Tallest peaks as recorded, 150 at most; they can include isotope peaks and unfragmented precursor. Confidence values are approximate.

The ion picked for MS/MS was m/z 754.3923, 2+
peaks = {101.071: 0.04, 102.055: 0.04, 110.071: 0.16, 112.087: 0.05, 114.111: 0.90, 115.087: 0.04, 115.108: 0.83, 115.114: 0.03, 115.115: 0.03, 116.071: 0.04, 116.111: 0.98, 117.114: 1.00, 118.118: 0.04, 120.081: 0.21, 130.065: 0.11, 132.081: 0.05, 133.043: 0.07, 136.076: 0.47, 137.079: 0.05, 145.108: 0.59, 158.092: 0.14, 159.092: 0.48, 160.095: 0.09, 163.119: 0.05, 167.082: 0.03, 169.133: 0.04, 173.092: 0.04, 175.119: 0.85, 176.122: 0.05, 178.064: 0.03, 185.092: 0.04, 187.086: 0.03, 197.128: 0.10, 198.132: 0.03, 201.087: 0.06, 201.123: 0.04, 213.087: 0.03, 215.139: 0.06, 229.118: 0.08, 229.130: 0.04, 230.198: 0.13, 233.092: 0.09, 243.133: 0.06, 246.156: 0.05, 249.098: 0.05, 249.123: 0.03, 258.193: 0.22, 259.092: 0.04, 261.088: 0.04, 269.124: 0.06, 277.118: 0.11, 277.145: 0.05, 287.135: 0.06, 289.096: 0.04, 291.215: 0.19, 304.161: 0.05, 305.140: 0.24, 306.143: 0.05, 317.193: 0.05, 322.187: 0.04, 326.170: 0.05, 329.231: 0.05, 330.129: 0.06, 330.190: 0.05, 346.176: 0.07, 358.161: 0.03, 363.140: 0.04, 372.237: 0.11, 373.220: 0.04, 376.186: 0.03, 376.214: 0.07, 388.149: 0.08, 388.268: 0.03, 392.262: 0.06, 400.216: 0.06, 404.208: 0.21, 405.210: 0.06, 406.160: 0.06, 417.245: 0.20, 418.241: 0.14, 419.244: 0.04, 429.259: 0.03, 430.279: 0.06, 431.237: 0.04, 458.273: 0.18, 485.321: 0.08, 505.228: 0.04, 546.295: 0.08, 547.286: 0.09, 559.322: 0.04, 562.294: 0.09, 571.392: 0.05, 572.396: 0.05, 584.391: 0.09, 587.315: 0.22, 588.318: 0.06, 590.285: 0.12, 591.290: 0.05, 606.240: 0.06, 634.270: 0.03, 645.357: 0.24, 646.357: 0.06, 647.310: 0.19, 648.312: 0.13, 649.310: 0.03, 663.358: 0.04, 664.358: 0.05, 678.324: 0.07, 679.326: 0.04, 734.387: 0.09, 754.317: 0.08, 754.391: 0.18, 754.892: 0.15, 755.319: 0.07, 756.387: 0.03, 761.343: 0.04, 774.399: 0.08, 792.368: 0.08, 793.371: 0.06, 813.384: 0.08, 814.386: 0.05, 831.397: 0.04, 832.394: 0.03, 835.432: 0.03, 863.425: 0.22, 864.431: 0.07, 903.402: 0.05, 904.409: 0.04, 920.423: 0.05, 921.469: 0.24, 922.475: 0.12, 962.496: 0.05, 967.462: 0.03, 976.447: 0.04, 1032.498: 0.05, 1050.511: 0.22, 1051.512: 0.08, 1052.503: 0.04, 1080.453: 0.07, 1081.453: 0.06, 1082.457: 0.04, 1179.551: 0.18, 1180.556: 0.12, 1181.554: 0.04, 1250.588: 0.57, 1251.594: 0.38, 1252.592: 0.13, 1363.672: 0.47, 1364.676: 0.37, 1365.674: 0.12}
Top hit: (+144.10)-IAEEFEVELER - confident
Modified residues: an iTRAQ 4-plex tag on the N-terminus; Matched intensity: 61%; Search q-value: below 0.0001; Precursor neutral mass: 1506.770 Da; Residues whose order the peaks leave open: none
Peak labels:
ion	m/z
imm. E	102.055
imm. R-NH3	112.087
tag reporter	114.111
tag reporter	115.108
tag reporter	115.114
tag reporter	115.115
tag reporter	116.111
tag reporter	117.114
tag reporter isotope	118.118
imm. F	120.081
whole tag	145.108
y1-NH3	158.092
int AE-CO	173.092
y1	175.119
y1 isotope	176.122
int AE	201.087
int EV-CO	201.123
int EL-CO	215.139
int EV	229.118
a1	230.198
int EL	243.133
int EF-CO	249.123
b1	258.193
int EE	259.092
int EF	277.118
y2-NH3	287.135
y2	304.161
b2	329.231
int AEE	330.129
int EVE	358.161
int FEV	376.186
int EEF-H2O	388.149
y3-NH3	400.216
int EEF	406.160
y3	417.245
a3	430.279
b3	458.273
int EFEV	505.228
a4	559.322
b4	587.315
b4 isotope	588.318
y9++	590.285
y5	645.357
y5 isotope	646.357
b5	734.387
prec++	754.391
prec++ isotope	754.892
y6-H2O	756.387
y6	774.399
a6	835.432
b6	863.425
b6 isotope	864.431
y7	921.469
y7 isotope	922.475
b7	962.496
y8-H2O	1032.498
y8	1050.511
y8 isotope	1051.512
y9	1179.551
y9 isotope	1180.556
y9 2nd isotope	1181.554
y10	1250.588
y10 isotope	1251.594
y10 2nd isotope	1252.592

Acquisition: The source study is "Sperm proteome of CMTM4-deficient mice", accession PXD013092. The analysed material came from Mus musculus. Experimental condition: material: sperm; itraq mix: Cmtm4 knockout and wild type. Proteins were digested with trypsin. The peptides were measured on Q Exactive.